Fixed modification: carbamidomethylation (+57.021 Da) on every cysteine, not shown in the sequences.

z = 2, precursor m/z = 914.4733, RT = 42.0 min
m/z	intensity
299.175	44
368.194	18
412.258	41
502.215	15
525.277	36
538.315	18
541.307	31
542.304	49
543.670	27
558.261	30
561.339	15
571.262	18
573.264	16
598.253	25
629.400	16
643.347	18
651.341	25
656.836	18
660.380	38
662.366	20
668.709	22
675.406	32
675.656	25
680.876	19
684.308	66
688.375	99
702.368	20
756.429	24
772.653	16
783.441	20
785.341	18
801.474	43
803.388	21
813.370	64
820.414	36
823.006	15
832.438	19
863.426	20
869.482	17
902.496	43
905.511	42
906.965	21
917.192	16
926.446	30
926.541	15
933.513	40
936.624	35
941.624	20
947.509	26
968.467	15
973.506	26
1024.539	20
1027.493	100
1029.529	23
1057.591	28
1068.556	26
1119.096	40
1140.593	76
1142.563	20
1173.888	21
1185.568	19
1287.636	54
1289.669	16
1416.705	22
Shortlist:
  NIAIEFLTLENEM(+15.99)FK (99%)
Theoretical neutral mass: 1826.9124 Da; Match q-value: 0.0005; Organism: Mus musculus; Neutral mass: 1826.932 Da; Order not fixed by the main ion series: N1-A3, N11-K15
Assigned peaks: b(3)+ (299.175); b(4)+ (412.258); b(5)+ (541.307); a(6)+ (660.380); y(5)+ (684.308); b(6)+ (688.375); b(7)-H2O+ (783.441); b(7)+ (801.474); y(6)+ (813.370); b(8)+ (902.496); y(7)+ (926.446); y(8)+ (1027.493); y(9)+ (1140.593); y(10)+ (1287.636); y(11)+ (1416.705)

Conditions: The biological source of the sample is Mus musculus. Recorded for this sample: extract: SDS-PAGE lane, in-gel tryptic digest. The digesting enzyme was trypsin. Mass spectrometer: timsTOF Pro.